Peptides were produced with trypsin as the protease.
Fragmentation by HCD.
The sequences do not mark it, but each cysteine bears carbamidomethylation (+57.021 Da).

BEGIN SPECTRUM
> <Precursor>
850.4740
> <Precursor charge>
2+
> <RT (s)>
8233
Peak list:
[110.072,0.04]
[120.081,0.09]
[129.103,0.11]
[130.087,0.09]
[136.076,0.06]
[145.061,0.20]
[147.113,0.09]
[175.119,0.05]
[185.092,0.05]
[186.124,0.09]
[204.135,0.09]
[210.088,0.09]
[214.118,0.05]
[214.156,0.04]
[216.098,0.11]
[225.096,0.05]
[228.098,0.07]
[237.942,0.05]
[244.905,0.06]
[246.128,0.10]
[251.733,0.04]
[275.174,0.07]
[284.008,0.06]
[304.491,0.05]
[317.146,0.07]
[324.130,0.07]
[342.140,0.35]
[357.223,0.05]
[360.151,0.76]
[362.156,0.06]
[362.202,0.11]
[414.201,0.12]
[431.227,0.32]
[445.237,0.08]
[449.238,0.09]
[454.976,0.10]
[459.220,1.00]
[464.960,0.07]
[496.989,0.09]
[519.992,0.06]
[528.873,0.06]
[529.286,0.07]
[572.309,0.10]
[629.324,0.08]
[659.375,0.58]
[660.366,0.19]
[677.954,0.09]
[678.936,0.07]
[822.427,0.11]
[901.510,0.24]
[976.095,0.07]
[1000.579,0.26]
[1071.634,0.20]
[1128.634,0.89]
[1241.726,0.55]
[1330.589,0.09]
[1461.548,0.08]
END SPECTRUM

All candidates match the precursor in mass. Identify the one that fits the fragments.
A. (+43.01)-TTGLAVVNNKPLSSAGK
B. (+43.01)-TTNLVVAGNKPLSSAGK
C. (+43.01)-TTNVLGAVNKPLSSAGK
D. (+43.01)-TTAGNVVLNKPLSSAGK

(+43.01)-TTNVLGAVNKPLSSAGK, option C. Count the b and y ions that match: 8 for A, 11 for B, 16 for C and 9 for D.

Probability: 99%
Peak annotations: 147.113 y1, 204.135 y2, 275.174 y3, 362.202 y4, 449.238 y5, 659.375 y7, 901.510 y9, 1000.579 y10, 1071.634 y11, 1128.634 y12, 1241.726 y13, 145.061 b1, 360.151 b3, 459.220 b4, 572.309 b5, 629.324 b6, 129.103 y1-H2O, 130.087 y1-NH3, 186.124 y2-H2O, 431.227 y5-H2O, 228.098 b2-H2O, 342.140 b3-H2O, 214.118 internal-NV, 216.098 internal-TN